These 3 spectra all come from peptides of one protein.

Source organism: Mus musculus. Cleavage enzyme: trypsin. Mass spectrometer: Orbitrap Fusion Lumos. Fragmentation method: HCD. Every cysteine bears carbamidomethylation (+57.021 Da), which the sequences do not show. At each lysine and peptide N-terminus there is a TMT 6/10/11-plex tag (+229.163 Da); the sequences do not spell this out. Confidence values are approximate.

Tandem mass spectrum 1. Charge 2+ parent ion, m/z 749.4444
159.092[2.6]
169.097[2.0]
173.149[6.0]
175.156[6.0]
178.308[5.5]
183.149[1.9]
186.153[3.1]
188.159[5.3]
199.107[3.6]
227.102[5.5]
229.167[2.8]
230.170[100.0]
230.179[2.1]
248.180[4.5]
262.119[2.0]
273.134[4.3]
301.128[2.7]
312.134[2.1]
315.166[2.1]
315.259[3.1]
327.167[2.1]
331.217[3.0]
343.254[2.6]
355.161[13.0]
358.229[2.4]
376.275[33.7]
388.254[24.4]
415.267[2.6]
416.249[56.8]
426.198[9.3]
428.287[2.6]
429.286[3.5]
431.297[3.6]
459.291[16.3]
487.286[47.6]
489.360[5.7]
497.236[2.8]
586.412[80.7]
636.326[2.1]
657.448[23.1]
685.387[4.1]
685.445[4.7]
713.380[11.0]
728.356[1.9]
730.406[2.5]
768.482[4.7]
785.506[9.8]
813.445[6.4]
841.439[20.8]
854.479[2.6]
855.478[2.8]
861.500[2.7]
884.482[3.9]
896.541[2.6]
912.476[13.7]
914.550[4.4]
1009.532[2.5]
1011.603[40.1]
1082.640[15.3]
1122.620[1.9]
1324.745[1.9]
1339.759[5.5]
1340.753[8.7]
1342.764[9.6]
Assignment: WAPEQAPLK (confidence 0.99)
Assignments:
mz,ion
159.09,Imm-W
169.10,internal AP
199.11,internal PE-CO
227.10,internal PE
230.17,tag ion
355.16,internal PEQ
376.28,y1
388.25,a1
416.25,b1
426.20,internal APEQ
459.29,a2
487.29,b2
489.36,y2
586.41,y3
657.45,y4
685.39,a4
713.38,b4
768.48,y5-NH3
785.51,y5
813.45,a5
841.44,b5
884.48,a6
896.54,y6-H2O
912.48,b6
914.55,y6
1009.53,b7
1011.60,y7
1082.64,y8
1122.62,b8

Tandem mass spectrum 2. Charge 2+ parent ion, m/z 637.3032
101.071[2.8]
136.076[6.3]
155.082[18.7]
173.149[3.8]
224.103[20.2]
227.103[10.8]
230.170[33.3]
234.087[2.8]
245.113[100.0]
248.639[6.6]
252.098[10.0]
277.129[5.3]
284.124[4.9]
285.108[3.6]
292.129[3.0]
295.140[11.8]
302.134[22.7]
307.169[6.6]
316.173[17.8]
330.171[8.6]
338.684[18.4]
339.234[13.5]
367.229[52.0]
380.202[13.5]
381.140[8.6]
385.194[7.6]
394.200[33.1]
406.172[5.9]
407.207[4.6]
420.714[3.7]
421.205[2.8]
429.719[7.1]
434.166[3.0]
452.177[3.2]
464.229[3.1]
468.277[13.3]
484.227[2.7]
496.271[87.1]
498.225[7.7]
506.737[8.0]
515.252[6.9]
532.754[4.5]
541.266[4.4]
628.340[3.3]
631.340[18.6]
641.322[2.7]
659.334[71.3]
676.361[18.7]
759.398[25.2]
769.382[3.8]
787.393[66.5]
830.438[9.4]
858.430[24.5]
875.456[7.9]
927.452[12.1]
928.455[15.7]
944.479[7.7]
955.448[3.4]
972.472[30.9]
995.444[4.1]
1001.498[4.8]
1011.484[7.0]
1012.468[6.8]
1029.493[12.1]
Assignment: HEYQANGPE (confidence 0.99)
Assignments:
mz,ion
101.07,Imm-Q
136.08,Imm-Y
155.08,internal GP
227.10,y2-H2O
230.17,tag ion
245.11,y2
284.12,y3-H2O
292.13,internal YQ
302.13,y3
339.23,a1
367.23,b1
385.19,b4-H2O++
394.20,b4++
420.71,b5-H2O++
421.21,b5-NH3++
429.72,b5++
468.28,a2
496.27,b2
506.74,b7-NH3++
515.25,b7++
631.34,a3
641.32,b3-H2O
659.33,b3
759.40,a4
769.38,b4-H2O
787.39,b4
830.44,a5
858.43,b5
944.48,a6
955.45,b6-NH3
972.47,b6
1001.50,a7
1011.48,b7-H2O
1012.47,b7-NH3
1029.49,b7

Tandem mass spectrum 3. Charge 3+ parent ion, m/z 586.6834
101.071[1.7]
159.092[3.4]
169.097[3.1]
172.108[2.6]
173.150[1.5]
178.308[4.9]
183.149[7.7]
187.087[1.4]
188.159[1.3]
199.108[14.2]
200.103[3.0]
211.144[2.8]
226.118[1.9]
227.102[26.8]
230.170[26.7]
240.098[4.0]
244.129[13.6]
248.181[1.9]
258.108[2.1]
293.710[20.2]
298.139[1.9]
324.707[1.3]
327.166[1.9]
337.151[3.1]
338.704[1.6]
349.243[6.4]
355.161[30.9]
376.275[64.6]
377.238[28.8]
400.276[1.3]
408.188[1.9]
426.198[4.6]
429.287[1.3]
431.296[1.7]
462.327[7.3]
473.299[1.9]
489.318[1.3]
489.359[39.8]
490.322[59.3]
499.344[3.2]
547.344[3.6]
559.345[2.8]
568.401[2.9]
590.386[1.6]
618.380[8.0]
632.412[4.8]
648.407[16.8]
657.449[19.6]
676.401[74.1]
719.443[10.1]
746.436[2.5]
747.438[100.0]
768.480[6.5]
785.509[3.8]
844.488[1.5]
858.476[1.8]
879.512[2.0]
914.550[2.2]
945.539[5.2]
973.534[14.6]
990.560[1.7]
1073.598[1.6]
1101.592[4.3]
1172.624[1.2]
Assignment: FLWAPEQAPLK (confidence 0.99)
Assignments:
mz,ion
101.07,Imm-Q
159.09,Imm-W
169.10,internal AP
172.11,internal QA-CO
183.15,internal PL-CO
199.11,internal PE-CO
200.10,internal QA
211.14,internal PL
227.10,internal PE
230.17,tag ion
240.10,internal EQ-H2O
258.11,internal EQ
293.71,y3++
298.14,internal APE
337.15,internal PEQ-H2O
349.24,a1
355.16,internal PEQ
376.28,y1
377.24,b1
426.20,internal APEQ
462.33,a2
489.36,y2
490.32,b2
568.40,y3-H2O
648.41,a3
657.45,y4
676.40,b3
719.44,a4
747.44,b4
768.48,y5-NH3
785.51,y5
844.49,b5
914.55,y6
945.54,a6
973.53,b6
1073.60,a7
1101.59,b7
1172.62,b8

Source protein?
Destrin (Dstn, Q9R0P5).

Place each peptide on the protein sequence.
FLWAPEQAPLK (102-112), WAPEQAPLK (104-112), HEYQANGPE (133-141).

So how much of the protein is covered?
Coverage = 20/165 residues = 12%.